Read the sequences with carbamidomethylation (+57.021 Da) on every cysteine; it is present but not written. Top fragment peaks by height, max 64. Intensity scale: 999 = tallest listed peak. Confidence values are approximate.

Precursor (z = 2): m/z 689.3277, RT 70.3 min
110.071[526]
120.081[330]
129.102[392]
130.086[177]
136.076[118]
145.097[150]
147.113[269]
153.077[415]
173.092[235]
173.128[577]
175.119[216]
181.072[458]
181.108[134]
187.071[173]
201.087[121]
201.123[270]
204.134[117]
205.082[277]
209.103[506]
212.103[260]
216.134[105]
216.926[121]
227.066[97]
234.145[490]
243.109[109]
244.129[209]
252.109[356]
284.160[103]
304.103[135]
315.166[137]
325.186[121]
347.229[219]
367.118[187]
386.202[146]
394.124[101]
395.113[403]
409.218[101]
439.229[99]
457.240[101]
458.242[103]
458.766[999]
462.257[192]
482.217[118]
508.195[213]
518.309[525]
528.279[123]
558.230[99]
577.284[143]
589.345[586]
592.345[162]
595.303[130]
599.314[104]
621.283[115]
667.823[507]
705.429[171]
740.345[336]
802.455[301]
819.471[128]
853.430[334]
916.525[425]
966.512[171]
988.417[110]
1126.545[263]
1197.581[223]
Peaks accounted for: {"147.113": "y1 +K", "234.145": "y2 +S", "347.229": "y3 +L", "462.257": "y4 +D", "577.284": "y5 +D", "740.345": "y6 +Y", "853.430": "y7 +I", "966.512": "y8 +I", "1126.545": "y9 +C", "1197.581": "y10 +A", "181.072": "b1 +(+43.01)-H", "252.109": "b2 +A", "129.102": "y1-H2O", "130.086": "y1-NH3", "216.134": "y2-H2O", "153.077": "a1", "394.124": "YDD internal", "458.242": "ACII internal", "110.071": "immonium H", "136.076": "immonium Y"}
Interpretation: (+43.01)-HACIIYDDLSK, 0.90
Mods: carbamylation on the N-terminus
Chemical formula: C59H92N16O20S
Calculated mass: 1376.6395 Da
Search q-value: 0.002
Protein: ATP synthase subunit alpha (A0A0F7SX45)
Location: 297-307
Observed mass: 1376.641 Da

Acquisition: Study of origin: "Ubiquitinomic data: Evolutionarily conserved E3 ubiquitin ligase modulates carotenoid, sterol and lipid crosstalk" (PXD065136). The sample material stems from Phaffia rhodozyma. The study asks how the E3 ubiquitin ligase PTR1 regulates carotenoid, sterol and lipid metabolism in the astaxanthin-producing yeast Xanthophyllomyces dendrorhous. Ubiquitinated peptides from wild-type strain CBS 6938 cells were compared with those from a PTR1-disrupted mutant. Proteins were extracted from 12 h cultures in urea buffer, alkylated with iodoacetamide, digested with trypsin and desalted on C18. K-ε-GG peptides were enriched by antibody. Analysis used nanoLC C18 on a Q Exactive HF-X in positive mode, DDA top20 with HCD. Protein cleavage by trypsin. Peptides were fragmented with HCD and the spectra were recorded on Q Exactive HF-X.